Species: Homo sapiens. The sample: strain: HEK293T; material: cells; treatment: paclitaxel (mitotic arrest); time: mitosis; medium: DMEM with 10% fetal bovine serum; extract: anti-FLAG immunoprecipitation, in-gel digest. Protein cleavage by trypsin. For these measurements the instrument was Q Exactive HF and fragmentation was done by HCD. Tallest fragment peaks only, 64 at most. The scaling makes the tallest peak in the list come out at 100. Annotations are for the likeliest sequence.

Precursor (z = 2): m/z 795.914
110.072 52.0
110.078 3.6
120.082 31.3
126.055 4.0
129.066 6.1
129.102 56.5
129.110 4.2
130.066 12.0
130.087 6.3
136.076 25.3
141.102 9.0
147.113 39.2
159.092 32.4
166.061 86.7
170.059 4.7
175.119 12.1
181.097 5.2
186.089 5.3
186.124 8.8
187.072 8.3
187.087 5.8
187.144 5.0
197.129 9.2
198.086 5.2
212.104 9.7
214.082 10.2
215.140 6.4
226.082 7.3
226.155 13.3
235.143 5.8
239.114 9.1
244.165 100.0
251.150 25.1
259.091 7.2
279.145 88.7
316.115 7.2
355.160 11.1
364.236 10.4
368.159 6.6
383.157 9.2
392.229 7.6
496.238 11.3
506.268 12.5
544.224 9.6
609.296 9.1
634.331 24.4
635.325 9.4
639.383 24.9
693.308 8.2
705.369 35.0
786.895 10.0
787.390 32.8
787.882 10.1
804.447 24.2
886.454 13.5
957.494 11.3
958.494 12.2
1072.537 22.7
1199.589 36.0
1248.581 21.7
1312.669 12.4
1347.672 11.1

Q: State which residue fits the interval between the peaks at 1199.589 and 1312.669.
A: The spacing comes out at 113.080. That corresponds to leucine or isoleucine (L/I), residue mass 113.084.

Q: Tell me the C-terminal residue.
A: Lysine [K].

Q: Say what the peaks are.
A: y1 147.11; y2 244.17; y7 787.39; y8 886.45; y9 957.49; y11 1199.59; y12 1312.67; b1 166.06; b2 279.15; b3 392.23; b4 506.27; b5 634.33; b6 705.37; b7 804.45; b11 1248.58; b12 1347.67; y1-H2O 129.10; y1-NH3 130.09; y2-H2O 226.16; a2 251.15; a3 364.24; parent-H2O²⁺ 786.90; internal-GE 187.07; internal-VP 197.13; internal-EE 259.09; internal-GEE 316.12; immonium H 110.07; y9+i 958.49

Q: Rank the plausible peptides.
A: (+27.99)-HLLNQAVGEEEVPK - good

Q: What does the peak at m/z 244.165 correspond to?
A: The ion observed at m/z 244.165 is y2. It represents the last 2 residues (PK), charge 1+.

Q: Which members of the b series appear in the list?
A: b1, b2, b3, b4, b5, b6, b7, b11 and b12.

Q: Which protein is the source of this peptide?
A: Nuclear speckle splicing regulatory protein 1 (NSRP1, Q9H0G5), residues 186 to 199.